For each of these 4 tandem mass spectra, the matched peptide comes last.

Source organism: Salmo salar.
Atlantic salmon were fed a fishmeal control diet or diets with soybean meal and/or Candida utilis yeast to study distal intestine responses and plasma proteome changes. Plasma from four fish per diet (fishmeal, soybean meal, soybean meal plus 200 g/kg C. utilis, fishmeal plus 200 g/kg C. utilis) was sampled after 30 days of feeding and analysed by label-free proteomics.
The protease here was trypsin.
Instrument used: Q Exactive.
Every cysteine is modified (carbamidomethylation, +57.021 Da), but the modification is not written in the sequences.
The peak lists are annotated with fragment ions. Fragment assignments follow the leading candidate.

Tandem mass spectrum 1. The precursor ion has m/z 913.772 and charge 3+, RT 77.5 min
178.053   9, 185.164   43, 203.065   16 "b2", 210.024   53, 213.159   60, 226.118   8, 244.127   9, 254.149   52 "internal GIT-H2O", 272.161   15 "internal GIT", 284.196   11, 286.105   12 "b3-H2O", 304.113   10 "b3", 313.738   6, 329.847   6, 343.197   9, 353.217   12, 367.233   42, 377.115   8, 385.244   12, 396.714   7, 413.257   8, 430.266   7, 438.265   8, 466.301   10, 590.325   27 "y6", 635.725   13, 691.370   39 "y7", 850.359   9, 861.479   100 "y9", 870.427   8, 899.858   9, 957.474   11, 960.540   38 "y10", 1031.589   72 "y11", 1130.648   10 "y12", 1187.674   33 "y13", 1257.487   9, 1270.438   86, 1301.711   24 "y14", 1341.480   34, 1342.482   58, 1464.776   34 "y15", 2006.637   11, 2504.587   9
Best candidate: SDTCDGDSGGPLLYNGVAVGITSNGGKK
Estimated confidence: 90%
Bond coverage: 11 of 27
Species: Salmo salar
Observed mass: 2738.294 Da

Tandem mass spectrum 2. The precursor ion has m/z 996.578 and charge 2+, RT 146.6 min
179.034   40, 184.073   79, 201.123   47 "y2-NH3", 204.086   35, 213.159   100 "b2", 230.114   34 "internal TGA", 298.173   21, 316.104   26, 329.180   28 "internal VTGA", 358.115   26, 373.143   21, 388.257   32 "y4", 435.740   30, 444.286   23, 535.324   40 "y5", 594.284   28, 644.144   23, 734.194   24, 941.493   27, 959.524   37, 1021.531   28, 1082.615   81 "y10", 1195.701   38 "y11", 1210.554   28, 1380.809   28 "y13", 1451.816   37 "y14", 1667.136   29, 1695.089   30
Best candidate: VLVTGAAGQIAYSLLFGIAK
Estimated confidence: 90%
Bond coverage: 7 of 19
Species: Salmo salar
Observed mass: 1991.141 Da

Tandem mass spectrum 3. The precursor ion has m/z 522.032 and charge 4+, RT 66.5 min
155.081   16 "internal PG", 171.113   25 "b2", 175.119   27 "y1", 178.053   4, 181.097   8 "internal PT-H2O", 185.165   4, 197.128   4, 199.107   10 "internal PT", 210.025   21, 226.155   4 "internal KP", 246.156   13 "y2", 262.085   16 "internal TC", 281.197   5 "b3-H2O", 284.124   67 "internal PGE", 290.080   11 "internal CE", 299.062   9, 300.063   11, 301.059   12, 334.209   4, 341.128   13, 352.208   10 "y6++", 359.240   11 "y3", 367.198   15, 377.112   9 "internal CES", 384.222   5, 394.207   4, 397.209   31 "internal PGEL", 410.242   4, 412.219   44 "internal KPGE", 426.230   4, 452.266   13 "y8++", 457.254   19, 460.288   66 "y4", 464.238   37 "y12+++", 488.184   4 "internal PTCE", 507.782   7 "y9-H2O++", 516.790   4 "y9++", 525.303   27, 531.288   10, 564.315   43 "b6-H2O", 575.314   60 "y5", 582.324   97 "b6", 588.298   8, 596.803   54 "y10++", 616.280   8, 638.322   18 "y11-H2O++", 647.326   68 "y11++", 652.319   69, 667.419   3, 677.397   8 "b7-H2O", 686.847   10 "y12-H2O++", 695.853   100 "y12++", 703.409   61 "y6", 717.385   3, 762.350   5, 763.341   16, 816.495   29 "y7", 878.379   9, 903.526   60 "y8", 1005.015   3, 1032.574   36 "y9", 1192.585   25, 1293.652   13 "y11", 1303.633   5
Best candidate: GLKPGELPTCESLKDTIAR
Estimated confidence: 99%
Bond coverage: 14 of 18
Observed mass: 2084.099 Da

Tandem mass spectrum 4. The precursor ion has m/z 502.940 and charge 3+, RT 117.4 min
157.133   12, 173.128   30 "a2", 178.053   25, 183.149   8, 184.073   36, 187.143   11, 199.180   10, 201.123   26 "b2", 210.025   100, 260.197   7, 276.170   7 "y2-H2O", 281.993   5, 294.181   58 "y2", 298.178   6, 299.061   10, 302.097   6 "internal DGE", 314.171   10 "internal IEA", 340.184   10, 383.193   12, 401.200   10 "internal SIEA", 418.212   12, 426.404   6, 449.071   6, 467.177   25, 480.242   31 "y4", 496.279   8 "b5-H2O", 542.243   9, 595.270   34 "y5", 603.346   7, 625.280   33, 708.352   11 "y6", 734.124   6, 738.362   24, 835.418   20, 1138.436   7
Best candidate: LSIEALATLDGEFK
Estimated confidence: 90%
Bond coverage: 5 of 13
Species: Salmo salar
Observed mass: 1505.798 Da